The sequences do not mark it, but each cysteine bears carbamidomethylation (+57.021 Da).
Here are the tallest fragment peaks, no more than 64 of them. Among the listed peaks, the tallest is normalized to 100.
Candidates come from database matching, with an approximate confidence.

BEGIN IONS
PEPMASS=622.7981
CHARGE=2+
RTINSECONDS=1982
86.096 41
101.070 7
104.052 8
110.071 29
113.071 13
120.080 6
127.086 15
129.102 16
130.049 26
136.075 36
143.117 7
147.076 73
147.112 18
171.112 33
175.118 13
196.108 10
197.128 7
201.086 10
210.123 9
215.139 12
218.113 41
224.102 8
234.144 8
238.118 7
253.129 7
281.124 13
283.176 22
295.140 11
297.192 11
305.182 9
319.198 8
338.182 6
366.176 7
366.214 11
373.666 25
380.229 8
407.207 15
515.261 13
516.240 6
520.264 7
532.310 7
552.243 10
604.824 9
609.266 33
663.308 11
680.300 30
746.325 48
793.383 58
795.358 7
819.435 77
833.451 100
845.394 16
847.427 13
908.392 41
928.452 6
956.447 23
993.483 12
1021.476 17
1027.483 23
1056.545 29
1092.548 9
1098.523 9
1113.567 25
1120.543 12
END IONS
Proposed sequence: DLHGEQLYAAQ - 99%
PTMs: none
Mass error: -1.3 ppm
Bonds covered: 7 of 10
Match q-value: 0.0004
Neutral mass: 1243.582 Da
Peptide ends: one end was not made by the enzyme
Ion assignments: 86.096 imm L/I, 101.070 imm Q, 110.071 imm H, 130.049 y1-17, 136.075 imm Y, 147.076 y1, 201.086 y2-17, 218.113 y2, 338.182 a3, 366.176 b3, 552.243 b5, 680.300 b6, 793.383 b7, 928.452 a8, 956.447 b8, 1027.483 b9, 1098.523 b10

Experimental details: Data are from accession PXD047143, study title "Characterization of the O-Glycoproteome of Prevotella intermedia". The biological source of the sample is Prevotella intermedia ATCC 25611 = DSM 20706. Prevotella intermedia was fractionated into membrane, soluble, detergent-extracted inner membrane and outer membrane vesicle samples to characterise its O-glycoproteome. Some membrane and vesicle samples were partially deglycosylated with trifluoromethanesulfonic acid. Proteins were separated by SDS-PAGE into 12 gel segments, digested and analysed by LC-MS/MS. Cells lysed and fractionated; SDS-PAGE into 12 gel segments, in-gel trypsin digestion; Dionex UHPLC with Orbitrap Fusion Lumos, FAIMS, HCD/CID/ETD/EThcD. Conditions of this sample: strain: ATCC 25611. Enzyme: trypsin. Data acquired on Orbitrap Fusion Lumos.